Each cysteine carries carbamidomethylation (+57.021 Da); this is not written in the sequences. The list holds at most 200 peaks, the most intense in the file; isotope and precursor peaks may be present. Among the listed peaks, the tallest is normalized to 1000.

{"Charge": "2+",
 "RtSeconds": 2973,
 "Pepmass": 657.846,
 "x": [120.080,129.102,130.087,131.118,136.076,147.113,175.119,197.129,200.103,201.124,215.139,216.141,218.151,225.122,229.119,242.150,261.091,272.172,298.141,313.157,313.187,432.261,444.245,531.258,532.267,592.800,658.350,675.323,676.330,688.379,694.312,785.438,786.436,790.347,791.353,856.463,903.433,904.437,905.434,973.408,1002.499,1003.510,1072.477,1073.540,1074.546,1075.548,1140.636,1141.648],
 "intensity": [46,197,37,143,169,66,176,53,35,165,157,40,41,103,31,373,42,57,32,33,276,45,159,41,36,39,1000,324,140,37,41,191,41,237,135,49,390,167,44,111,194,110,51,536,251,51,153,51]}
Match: IQAVIDSGVCPR 99%
Intensity explained: 55%
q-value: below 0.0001
Species: Solanum lycopersicum
Precursor neutral mass: 1313.677 Da
Order not fixed by the main ion series: I1-Q2, S7-C10
Peak annotations: 175.12 [y1], 272.17 [y2], 675.32 [y6], 790.35 [y7], 903.43 [y8], 1002.50 [y9], 1073.54 [y10], 242.15 [b2], 313.19 [b3], 225.12 [b2-NH3], 200.10 [int QA], 201.12 [int ID-CO], 229.12 [int ID], 676.33 [y6 iso1], 791.35 [y7 iso1], 904.44 [y8 iso1], 905.43 [y8 iso2], 1003.51 [y9 iso1], 1074.55 [y10 iso1], 1075.55 [y10 iso2]

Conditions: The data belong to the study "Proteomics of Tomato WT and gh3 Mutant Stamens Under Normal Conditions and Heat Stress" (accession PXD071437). Sample from Solanum lycopersicum. Protease: trypsin. Instrument for these spectra: Q Exactive.